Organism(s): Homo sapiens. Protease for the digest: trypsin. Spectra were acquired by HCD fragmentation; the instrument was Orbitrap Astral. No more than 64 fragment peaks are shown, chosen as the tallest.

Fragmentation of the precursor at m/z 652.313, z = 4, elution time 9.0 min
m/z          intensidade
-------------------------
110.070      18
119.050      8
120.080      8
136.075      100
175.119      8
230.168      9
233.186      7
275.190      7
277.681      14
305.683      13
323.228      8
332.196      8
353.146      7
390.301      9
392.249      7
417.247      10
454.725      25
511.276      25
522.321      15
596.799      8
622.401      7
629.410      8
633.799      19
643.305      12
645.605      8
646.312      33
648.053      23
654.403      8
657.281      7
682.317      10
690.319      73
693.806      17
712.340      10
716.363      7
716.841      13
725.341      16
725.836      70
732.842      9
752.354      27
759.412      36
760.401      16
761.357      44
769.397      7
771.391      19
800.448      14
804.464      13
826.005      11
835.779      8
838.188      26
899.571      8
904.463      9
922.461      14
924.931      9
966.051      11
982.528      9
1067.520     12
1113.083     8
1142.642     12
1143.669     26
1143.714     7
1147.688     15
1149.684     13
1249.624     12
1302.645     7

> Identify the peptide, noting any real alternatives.
[+304.2071]-SSEYHLEDNAAYYLNDLER, probability 99%

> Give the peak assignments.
[(110.070, "imm H"), (136.075, "imm Y"), (175.119, "y1+"), (392.249, "b1+"), (417.247, "y3+"), (454.725, "b5++"), (511.276, "b6++"), (646.312, "y5+"), (648.053, "precursor-NH3++++"), (690.319, "b9++"), (716.841, "b10-H2O++"), (725.836, "b10++"), (752.354, "b11-H2O++"), (759.412, "y6+"), (761.357, "b11++"), (771.391, "b4+"), (904.463, "y7-H2O+"), (922.461, "y7+"), (1067.520, "y8-H2O+")]

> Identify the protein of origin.
Guanine nucleotide-binding protein G(z) subunit alpha (GNAZ, P19086), residues 144 to 162.

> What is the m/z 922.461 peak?
m/z 922.461 is identified as y7+, representing the last 7 residues (YLNDLER), charge 1+.

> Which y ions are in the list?
y1, y3, y5, y6 and y7.

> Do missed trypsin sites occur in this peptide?
None present.